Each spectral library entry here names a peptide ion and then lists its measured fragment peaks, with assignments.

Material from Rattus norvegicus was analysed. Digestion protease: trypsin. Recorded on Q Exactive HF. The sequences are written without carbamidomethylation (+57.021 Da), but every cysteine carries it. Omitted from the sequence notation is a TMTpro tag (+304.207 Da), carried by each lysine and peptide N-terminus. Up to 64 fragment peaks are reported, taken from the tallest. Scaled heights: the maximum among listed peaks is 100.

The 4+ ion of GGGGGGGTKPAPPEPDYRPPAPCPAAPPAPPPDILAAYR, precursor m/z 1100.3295
4398.292=100 = p
2993.502=52 = y(28)
2458.271=38 = y(23)
3161.589=35 = y(30)
1405.805=29 = b(11)
3021.551=26 = b(26)
1377.746=25 = y(13)
1237.715=25 = b(9)
1413.727=17
1112.610=15 = y(10)
2670.350=15 = y(25)
1415.732=11
2896.441=10 = y(27)
706.425=9 = y(6)
2950.515=8 = b(25)
4380.271=7
1280.700=7 = y(12)
4168.128=7
1015.557=6 = y(9)
1941.034=5 = b(16)
1728.954=5 = b(14)
1249.683=4
1209.720=4 = a(9)
3064.536=4 = y(29)
4078.022=4
2139.107=3 = y(21)
2976.483=3 = y(28)-NH3
3593.888=3 = y(31)
2865.428=3
2782.419=3 = b(23)
4225.154=3
3118.601=3 = b(27)
3286.694=3 = b(29)
2861.414=3
1077.580=3
1245.668=2
4088.061=2
4094.085=2
4268.163=2
2922.515=2 = a(25)
4221.137=2
230.170=2
805.413=2 = b(8)
3130.571=2
266.150=2 = int(PAP)
175.119=2 = y(1)
2260.199=2 = b(18)
138.055=2
1183.647=2 = y(11)
1616.755=2
918.507=2 = y(8)
822.439=2
2525.342=2 = b(21)
1616.731=2
1881.897=2
305.214=1 = cleaved tag
2792.386=1
3126.562=1
204.087=1
2799.399=1 = y(26)
3003.535=1 = b(26)-H2O
1334.767=1 = b(10)
1588.758=1
1458.869=1
Certainty: 99%

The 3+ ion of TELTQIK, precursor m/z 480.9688
451.320=100 = y(1)
535.305=82 = b(2)
648.389=48 = b(3)
564.404=40 = y(2)
731.425=29 = b(4)-H2O
504.310=21
749.437=21 = b(4)
747.440=16
110.071=16
675.436=13 = y(3)-NH3
197.129=13 = int(LT-H2O)
877.495=13 = b(5)
406.262=12 = b(1)
305.215=11 = cleaved tag
620.394=10 = a(3)
692.463=10 = y(3)
120.081=9
618.396=8
674.453=8 = y(3)-H2O
562.351=8
507.310=7 = a(2)
230.170=7
230.114=7 = int(TQ)
859.484=7 = b(5)-H2O
323.225=6
580.382=6
119.082=5
175.119=5
374.730=5
746.438=5
388.288=5
579.379=4
617.394=4
1032.577=4
418.299=4
388.252=4 = y(4)-H2O++
450.317=4
376.252=4
447.290=4
715.431=4
705.407=3
233.180=3
212.103=3 = int(TQ-H2O)
849.502=3 = a(5)
215.139=3 = int(LT)
534.300=3
440.283=3
637.344=3
790.439=3
404.283=3
561.370=3
1157.672=3
195.076=3
766.469=3
461.304=3
575.348=3
590.403=3
214.155=3
721.442=3 = a(4)
538.352=3
272.070=2
425.262=2
136.076=2
491.279=2
Certainty: 99%